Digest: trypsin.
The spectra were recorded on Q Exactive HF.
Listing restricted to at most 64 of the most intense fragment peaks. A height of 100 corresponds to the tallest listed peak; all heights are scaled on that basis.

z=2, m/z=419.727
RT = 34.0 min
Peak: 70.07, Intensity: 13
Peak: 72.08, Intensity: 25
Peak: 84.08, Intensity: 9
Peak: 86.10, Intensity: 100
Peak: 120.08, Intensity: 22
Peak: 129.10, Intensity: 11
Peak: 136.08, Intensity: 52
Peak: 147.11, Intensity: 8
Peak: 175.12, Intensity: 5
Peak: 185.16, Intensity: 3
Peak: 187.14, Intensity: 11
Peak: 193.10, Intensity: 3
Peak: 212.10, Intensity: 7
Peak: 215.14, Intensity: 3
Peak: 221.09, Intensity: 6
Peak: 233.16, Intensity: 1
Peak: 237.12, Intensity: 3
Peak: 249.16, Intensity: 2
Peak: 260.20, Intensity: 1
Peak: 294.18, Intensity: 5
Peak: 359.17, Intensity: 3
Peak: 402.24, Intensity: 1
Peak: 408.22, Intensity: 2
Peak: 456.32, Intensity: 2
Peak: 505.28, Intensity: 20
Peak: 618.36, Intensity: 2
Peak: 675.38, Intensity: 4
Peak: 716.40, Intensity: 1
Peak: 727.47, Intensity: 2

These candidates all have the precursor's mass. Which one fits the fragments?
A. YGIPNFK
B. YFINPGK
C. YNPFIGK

Option A, YGIPNFK. How many b and y ions does each candidate match? 7 for A, 2 for B and 2 for C.

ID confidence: 99%
Annotation:
ion	m/z
y1	147.11
y2	294.18
y3	408.22
y4	505.28
y5	618.36
y6	675.38
b2	221.09
y1-H2O	129.10
a2	193.10
internal-PN	212.10
internal-PNF	359.17
imm P	70.07
imm K-NH3	84.08
imm L/I	86.10
imm F	120.08
imm Y	136.08